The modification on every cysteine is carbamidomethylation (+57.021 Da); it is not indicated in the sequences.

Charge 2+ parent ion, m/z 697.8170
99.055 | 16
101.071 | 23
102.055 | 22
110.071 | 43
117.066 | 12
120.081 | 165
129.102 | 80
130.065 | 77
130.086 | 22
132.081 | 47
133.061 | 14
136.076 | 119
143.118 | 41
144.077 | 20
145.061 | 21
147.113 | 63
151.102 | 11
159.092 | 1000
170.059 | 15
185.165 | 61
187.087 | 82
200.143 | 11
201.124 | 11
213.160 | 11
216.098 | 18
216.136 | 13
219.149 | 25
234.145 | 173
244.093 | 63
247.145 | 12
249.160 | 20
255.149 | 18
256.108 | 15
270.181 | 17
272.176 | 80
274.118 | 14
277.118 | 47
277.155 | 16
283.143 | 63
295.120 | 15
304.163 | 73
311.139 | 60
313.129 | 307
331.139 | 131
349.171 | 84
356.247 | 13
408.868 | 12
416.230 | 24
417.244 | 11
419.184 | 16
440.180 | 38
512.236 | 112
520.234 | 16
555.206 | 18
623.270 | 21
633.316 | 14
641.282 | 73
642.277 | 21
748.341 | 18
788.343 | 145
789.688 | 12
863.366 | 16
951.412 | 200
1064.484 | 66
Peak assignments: y1 147.11, y2 234.15, y3 349.17, y4 512.24, y5 641.28, y6 788.34, y7 951.41, y8 1064.48, b2 145.06, b3 331.14, y1-H2O 129.10, y1-NH3 130.09, y2-H2O 216.14, y5-H2O 623.27, b3-H2O 313.13, a2 117.07, internal-LY-CO 249.16, internal-SW-H2O 256.11, internal-SW 274.12, internal-FE 277.12, internal-LY 277.16, internal-YF-CO 283.14, internal-YF 311.14, internal-YFE 440.18, internal-FEYD 555.21, imm. E 102.06, imm. F 120.08, imm. Y 136.08, imm. W 159.09, y5 isotope 642.28
Match: GSWLYFEYDSK
How sure: 99%
PTMs: none
Calculated mass: 1393.6190 Da
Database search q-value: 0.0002
Species: Helicobacter pylori
Precursor neutral mass: 1393.619 Da
Residues whose order the peaks leave open: G1-S2

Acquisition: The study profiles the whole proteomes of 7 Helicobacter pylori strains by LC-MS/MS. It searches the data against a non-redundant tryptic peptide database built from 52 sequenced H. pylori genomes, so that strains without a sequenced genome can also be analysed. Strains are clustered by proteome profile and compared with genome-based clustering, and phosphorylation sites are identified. Experimental condition: organism: Helicobacter pylori. Proteolytic enzyme: trypsin.